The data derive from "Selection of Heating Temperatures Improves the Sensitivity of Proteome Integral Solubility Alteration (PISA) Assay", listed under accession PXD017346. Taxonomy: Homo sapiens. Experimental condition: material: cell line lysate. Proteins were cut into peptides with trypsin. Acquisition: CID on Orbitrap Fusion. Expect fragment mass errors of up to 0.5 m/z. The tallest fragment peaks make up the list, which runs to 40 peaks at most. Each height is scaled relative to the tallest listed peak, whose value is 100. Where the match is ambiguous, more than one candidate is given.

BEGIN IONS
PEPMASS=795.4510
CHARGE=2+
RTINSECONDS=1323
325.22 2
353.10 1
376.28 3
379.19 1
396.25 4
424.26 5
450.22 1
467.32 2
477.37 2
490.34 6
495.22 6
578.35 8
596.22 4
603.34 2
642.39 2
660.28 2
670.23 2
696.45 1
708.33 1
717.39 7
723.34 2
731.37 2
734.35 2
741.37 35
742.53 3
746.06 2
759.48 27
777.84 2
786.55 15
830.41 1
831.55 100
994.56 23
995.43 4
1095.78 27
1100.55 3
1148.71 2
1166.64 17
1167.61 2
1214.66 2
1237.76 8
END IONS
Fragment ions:
  376.28 y1
  490.34 y2
  603.34 y3
  831.55 y5
  994.56 y6
  1095.78 y7
  1166.64 y8
  1237.76 y9
  424.26 b5
  495.22 b6
  596.22 b7
  759.48 b8
  1100.55 b11
  1214.66 b12
  578.35 b7-H2O
  741.37 b8-H2O
  325.22 a4
  396.25 a5
  467.32 a6
  731.37 a8
  786.55 parent-H2O++
  742.53 b8-H2O iso1
  995.43 y6 iso1
  1167.61 y8 iso1
Best candidate: VGPVAATYPMLNK[+229.1629]
Conf.: 0.99
Formula: C70[13C]4H121N16[15N]O19S; Theoretical neutral mass: 1588.8850 Da; Backbone bonds with an ion: 8 of 12; From protein: Inositol-3-phosphate synthase 1 (ISYNA1, Q9NPH2); Observed mass: 1588.887 Da; Residues whose order the peaks leave open: V1-V4, P9-M10